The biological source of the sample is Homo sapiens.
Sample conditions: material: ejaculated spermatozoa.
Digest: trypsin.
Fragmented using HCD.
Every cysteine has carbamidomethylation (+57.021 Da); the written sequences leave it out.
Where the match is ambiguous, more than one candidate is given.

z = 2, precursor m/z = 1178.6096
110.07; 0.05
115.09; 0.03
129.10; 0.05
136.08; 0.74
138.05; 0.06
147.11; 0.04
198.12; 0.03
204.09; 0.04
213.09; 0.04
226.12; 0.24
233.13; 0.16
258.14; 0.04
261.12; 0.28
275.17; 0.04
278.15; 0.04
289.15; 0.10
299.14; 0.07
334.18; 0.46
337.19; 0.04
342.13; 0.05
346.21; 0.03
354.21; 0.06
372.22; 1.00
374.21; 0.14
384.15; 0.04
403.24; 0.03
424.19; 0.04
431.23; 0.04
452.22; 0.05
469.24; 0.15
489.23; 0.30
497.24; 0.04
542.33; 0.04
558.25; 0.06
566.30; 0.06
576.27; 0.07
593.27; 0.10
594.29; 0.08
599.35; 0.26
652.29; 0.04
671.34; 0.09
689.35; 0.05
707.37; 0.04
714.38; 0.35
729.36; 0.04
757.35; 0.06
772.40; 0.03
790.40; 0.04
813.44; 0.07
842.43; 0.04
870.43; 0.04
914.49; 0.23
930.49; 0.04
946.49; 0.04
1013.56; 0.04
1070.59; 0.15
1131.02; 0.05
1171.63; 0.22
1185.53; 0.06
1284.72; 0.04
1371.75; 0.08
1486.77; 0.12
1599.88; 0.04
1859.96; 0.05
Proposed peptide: LGYYPYIDSITGVTVN(deam)GGIPQK
Chance of being right: 99%
PTMs: deamidation on N16
Chemical formula: C109H166N24O34
Theoretical neutral mass: 2355.1998 Da
Precursor error: +2.0 ppm
Explained intensity: 82%
Protein match: Hyaluronidase PH-20 (SPAM1, P38567)
Species: Homo sapiens
Neutral mass: 2355.205 Da
Residues the ladder does not order: L1-Y3, G18-I19
Explained peaks: 129.10 [y1-H2O]; 136.08 [imm Y]; 147.11 [y1]; 198.12 [internal PQ-CO]; 226.12 [internal PQ]; 233.13 [internal YP-CO]; 258.14 [y2-NH3]; 261.12 [internal YP]; 275.17 [y2]; 334.18 [b3]; 354.21 [y3-H2O]; 372.22 [y3]; 374.21 [internal PYI]; 384.15 [internal GYY]; 424.19 [internal YYP]; 469.24 [a4]; 489.23 [internal PYID]; 497.24 [b4]; 542.33 [y5]; 566.30 [a5]; 576.27 [internal PYIDS]; 594.29 [b5]; 599.35 [y6]; 689.35 [internal PYIDSI]; 714.38 [y7]; 729.36 [a6]; 757.35 [b6]; 813.44 [y8]; 870.43 [b7]; 914.49 [y9]; 930.49 [y18^2+]; 1013.56 [y10]; 1070.59 [y11]; 1171.63 [y12]; 1284.72 [y13]; 1371.75 [y14]; 1486.77 [y15]; 1859.96 [y18]